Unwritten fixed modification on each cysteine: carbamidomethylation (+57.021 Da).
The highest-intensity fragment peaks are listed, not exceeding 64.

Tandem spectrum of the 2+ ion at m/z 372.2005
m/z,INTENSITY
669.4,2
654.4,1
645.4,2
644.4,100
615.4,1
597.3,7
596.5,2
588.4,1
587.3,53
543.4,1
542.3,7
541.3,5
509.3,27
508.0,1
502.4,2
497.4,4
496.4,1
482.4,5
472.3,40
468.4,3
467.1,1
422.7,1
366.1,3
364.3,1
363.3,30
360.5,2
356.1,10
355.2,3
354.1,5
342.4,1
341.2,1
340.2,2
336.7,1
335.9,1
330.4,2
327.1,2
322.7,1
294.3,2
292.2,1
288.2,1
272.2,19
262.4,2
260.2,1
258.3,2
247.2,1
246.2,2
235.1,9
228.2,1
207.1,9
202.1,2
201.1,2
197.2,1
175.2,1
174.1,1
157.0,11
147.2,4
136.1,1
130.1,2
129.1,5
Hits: {"VGDPVEK": "98%"}
Molecular formula: C32H54N8O12
Calculated mass: 742.3861 Da
Error: +0.4 ppm
Bonds covered: 5 of 6
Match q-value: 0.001
Taxon: Bacillus subtilis
Neutral mass: 742.386 Da
Marked peaks:
y1: 147.2
b2: 157.0
b3: 272.2
y5 2+: 294.3
precursor-H2O 2+: 363.3
b5: 468.4
y4: 472.3
y5: 587.3
y5 M+1: 588.4
b6: 597.3
y6: 644.4
y6 M+1: 645.4

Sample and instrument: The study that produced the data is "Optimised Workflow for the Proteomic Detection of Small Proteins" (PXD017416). Organism(s): Bacillus subtilis subsp. subtilis str. 168. Experimental condition: strain: 168 trp+; material: cells; extract: trypsin digest; method: LTQ Orbitrap Elite, CID. Proteolysis was carried out with trypsin. Fragmented using CID. Expect fragment mass errors of up to 0.5 m/z.